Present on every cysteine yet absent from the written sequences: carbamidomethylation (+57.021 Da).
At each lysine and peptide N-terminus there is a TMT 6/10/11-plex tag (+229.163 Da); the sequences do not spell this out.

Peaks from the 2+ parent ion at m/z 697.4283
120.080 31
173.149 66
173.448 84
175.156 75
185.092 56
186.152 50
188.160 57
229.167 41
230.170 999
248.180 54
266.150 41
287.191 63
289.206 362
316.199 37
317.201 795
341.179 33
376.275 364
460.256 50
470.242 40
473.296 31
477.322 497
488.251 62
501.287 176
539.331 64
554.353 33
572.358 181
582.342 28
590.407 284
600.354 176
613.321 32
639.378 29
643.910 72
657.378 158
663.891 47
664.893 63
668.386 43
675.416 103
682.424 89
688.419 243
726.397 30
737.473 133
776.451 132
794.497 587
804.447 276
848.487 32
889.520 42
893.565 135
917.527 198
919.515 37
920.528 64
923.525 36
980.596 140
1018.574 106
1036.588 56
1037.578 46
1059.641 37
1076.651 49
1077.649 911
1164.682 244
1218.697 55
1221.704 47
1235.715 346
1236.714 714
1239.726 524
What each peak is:
ion	m/z
immonium F	120.080
int. PS	185.092
intact tag	230.170
a1+	289.206
b1+	317.201
int. PSVG	341.179
y1+	376.275
a3+	473.296
y2+	477.322
int. PSVGF	488.251
b3+	501.287
y8++	539.331
a4+	572.358
b4-H2O+	582.342
y3+	590.407
b4+	600.354
b5+	657.378
p-H2O++	688.419
y4+	737.473
a6+	776.451
y5+	794.497
b6+	804.447
y6+	893.565
b7+	917.527
y7+	980.596
b8+	1018.574
y8-H2O+	1059.641
y8+	1077.649
Candidate: SPSVGFITK
Match probability: 0.99
Chemical formula: C59[13C]8H110N12[15N]2O17 | Calculated mass: 1392.8382 Da | Error: +2.7 ppm | Bond coverage: 8 of 8 | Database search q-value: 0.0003 | Observed mass: 1392.842 Da

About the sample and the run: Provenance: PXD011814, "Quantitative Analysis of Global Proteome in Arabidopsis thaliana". Source organism: Arabidopsis thaliana. Cleaved with trypsin. Fragmentation was carried out by HCD, with Q Exactive as the instrument.